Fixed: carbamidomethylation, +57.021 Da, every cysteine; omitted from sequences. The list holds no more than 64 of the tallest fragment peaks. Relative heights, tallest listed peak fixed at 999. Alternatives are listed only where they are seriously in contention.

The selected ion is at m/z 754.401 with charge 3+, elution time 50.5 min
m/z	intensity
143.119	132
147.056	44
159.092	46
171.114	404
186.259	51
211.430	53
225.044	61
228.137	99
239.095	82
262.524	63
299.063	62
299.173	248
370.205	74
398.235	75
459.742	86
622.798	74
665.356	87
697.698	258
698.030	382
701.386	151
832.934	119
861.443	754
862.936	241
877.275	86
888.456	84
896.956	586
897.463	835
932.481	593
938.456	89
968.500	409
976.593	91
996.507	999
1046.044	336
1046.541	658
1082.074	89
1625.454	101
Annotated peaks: [(143.119, "a2"), (159.092, "imm W"), (171.114, "b2"), (228.137, "internal-AVG"), (299.173, "internal-LAN"), (398.235, "b5"), (697.698, "y21(3+)"), (698.030, "y21(3+) M+1"), (701.386, "y6"), (832.934, "y15(2+)"), (861.443, "y16(2+)"), (888.456, "y17-17(2+)"), (896.956, "y17(2+)"), (897.463, "y17(2+) M+1"), (932.481, "y18(2+)"), (996.507, "y20(2+)"), (1046.044, "y21(2+)"), (1046.541, "y21(2+) M+1")]
ID: VAVGAAAGGAGLRHWADMLANPR (confidence 90%)
Mods: none
Monoisotopic mass: 2260.1647 Da
Protein match: Synaptotagmin-5 (SYT5, O00445)
Position in protein: 343-365
Taxon: Homo sapiens
Neutral mass: 2260.181 Da
Residues the ladder does not order: V1-A2, G4-A5, G9-D17, M18-R23

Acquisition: The sample was prepared from Homo sapiens. The proteins underwent trypsin digestion. Fragmentation = HCD.